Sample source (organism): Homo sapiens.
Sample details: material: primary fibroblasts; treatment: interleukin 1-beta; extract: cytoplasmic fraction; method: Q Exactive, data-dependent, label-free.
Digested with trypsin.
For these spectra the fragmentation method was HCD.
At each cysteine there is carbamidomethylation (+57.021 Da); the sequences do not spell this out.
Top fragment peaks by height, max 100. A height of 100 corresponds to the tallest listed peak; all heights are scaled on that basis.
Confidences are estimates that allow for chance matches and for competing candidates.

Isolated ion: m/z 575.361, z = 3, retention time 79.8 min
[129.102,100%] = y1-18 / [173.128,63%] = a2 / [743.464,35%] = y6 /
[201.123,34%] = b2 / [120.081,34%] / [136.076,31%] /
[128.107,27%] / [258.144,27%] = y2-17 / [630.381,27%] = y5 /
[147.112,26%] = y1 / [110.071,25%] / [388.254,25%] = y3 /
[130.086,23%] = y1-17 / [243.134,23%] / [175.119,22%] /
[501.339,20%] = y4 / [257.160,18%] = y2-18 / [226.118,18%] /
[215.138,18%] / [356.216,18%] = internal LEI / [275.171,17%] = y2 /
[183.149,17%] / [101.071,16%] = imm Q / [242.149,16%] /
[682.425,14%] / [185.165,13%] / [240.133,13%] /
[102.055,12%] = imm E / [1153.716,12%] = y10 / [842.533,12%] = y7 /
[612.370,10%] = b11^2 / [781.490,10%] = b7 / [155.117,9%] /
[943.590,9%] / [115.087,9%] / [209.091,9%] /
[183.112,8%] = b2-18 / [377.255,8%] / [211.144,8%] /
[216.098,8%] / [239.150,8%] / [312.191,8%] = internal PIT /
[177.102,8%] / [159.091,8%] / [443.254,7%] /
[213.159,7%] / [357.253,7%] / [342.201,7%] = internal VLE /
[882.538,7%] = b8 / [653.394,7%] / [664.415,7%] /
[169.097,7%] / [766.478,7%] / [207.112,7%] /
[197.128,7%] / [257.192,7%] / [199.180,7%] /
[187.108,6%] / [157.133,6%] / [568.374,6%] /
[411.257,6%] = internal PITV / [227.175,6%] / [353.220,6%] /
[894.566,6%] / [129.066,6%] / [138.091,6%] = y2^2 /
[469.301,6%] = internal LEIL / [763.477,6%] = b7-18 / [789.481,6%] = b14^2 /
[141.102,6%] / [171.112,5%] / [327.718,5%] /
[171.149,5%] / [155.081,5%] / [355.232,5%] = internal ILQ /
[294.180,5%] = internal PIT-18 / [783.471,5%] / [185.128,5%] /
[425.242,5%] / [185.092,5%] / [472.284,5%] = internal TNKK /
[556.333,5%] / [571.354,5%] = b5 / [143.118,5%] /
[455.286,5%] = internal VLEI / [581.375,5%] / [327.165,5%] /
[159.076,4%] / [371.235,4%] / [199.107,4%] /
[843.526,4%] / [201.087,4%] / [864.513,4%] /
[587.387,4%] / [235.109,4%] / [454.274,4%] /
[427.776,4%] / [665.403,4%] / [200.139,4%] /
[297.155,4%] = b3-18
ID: VTNKKPITVLEILQK (prob. 99%)
Modified residues: none
Chemical formula: C79H142N20O22
Theoretical neutral mass: 1723.0608 Da
Bond coverage: 10 of 14
Protein: Reversion-inducing cysteine-rich protein with Kazal motifs (RECK, O95980)
Measured neutral mass: 1723.061 Da
Stretches of unproven order: V1-T2, N3-K5, P6-I7